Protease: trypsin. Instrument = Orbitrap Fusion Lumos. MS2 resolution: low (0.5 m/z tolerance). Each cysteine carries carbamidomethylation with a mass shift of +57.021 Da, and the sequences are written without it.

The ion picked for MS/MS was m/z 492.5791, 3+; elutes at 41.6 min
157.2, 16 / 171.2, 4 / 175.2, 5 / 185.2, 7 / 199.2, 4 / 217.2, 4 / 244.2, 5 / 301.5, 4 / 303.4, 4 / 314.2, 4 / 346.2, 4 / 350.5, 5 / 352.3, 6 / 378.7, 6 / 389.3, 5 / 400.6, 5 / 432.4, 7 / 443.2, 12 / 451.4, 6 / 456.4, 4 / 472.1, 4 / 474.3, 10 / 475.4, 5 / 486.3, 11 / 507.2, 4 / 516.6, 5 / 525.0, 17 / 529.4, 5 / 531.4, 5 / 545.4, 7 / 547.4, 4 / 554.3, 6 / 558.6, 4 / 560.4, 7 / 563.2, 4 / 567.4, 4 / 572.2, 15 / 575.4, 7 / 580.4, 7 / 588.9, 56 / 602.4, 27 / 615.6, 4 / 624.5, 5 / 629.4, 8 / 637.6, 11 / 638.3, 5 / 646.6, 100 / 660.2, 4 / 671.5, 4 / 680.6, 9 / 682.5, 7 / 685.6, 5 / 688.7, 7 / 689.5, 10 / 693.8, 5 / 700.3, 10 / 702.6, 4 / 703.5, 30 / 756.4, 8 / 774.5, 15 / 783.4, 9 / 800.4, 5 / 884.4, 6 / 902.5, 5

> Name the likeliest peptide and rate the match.
#1 ALDGAFTPENRER, firm

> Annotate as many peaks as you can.
157.2 [a2 or y1-H2O]; 175.2 [y1]; 185.2 [b2]; 451.4 [y7^2]; 525.0 [y8^2]; 560.4 [y9^2]; 575.4 [b6]; 588.9 [y10^2]; 637.6 [y11-H2O^2]; 646.6 [y11^2]; 703.5 [y5]; 783.4 [y6-NH3]; 800.4 [y6]; 902.5 [b9]